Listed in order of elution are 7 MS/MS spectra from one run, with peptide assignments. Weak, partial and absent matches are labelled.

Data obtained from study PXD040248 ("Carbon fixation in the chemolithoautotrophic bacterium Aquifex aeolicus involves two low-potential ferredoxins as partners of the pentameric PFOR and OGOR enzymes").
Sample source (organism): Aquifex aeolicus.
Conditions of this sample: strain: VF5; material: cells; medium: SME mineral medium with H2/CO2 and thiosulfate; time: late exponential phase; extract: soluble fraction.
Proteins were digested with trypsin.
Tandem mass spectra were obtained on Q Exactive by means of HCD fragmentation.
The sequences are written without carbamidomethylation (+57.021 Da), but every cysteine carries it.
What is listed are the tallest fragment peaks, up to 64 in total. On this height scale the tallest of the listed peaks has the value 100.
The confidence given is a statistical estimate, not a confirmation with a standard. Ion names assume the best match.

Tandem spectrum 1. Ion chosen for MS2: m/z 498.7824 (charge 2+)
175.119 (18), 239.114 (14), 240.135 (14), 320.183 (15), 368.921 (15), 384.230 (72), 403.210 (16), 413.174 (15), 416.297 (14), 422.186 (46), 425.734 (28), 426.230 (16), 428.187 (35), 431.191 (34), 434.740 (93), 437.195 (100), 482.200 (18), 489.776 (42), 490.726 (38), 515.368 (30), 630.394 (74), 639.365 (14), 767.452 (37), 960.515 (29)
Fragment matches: 416.297 is y3 | 515.368 is y4 | 630.394 is y5 | 767.452 is y6 | 384.230 is y6²⁺ | 482.200 is b5 | 425.734 is b8²⁺ | 489.776 is precursor-H2O²⁺
Interpretation: GATHDVIRK, 0.95
Matched intensity: 38% | From protein: Type IV pilus assembly protein TapB (tapB, O67782) | Location: 524-532 | Species: Aquifex aeolicus

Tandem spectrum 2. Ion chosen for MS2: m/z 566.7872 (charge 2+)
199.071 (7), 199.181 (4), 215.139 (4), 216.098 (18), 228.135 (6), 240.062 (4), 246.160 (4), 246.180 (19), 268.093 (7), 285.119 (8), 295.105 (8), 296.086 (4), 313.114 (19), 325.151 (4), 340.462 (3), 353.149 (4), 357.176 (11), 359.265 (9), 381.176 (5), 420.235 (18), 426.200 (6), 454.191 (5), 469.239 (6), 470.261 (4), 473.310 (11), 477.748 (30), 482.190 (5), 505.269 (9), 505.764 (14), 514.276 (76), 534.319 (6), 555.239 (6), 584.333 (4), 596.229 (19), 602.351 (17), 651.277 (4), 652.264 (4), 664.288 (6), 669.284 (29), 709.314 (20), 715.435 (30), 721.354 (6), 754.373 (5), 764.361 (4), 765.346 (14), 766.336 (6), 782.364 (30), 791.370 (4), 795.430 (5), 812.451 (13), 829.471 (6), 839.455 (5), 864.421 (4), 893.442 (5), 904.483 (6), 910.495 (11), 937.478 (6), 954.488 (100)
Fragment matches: nothing assigned
Interpretation: no confident match

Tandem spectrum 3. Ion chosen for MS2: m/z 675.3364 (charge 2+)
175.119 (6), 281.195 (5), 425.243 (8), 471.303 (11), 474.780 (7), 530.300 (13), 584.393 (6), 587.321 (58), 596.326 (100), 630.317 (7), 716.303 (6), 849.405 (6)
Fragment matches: nothing assigned
Interpretation: not identified

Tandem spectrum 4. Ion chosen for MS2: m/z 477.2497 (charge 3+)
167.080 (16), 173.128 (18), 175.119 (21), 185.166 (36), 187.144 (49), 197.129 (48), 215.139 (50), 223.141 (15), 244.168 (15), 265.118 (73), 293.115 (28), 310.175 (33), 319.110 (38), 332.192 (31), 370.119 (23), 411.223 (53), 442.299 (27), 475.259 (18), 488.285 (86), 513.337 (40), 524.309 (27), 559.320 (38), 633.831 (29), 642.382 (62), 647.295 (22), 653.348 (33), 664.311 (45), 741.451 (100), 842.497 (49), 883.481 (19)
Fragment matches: 310.175 is y2 | 411.223 is y3 | 524.309 is y4 | 653.348 is y5 | 633.831 is y10²⁺ | 664.311 is b5
Interpretation: YNRETLEITYK, 0.95
Matched intensity: 19% | From protein: UvrABC system protein A (uvrA, O66911) | Location: 750-760 | Species: Aquifex aeolicus

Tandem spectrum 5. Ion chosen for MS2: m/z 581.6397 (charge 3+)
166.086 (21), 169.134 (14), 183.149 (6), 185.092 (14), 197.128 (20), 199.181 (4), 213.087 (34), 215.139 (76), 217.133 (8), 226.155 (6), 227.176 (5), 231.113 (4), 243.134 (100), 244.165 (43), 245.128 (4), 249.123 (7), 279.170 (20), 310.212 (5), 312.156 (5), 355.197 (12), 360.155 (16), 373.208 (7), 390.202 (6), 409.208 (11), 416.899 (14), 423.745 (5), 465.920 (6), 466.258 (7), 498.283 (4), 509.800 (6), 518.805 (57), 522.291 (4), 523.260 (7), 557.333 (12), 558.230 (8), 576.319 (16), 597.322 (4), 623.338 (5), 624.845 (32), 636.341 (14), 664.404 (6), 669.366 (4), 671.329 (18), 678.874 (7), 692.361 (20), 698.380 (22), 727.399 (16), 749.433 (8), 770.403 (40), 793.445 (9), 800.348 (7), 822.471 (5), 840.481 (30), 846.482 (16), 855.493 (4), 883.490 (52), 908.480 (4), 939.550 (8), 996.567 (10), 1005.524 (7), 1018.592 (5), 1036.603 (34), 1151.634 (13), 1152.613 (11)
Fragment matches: nothing assigned
Interpretation: not identified

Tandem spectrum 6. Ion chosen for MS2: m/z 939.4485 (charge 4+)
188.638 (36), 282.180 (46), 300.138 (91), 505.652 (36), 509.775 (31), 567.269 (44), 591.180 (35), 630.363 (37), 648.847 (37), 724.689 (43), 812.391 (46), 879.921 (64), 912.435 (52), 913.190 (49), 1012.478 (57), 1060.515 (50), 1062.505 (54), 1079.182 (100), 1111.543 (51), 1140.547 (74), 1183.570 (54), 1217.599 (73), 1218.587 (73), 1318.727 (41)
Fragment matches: nothing assigned
Interpretation: no confident match

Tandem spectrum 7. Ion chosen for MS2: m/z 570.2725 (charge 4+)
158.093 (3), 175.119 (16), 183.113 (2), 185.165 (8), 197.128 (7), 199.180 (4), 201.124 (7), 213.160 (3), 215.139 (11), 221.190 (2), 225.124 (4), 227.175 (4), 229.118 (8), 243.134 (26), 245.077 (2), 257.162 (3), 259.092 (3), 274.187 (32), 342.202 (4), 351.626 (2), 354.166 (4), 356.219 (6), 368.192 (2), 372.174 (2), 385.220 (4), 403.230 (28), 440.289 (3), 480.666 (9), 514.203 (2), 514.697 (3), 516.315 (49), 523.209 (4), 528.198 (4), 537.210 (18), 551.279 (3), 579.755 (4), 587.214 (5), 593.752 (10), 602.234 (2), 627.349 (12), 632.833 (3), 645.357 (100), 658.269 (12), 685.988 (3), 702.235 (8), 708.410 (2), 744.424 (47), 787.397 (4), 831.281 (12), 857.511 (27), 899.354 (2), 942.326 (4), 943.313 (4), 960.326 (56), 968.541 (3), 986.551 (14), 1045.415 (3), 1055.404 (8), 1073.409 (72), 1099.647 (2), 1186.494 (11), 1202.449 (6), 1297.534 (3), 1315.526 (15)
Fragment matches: nothing assigned
Interpretation: not identified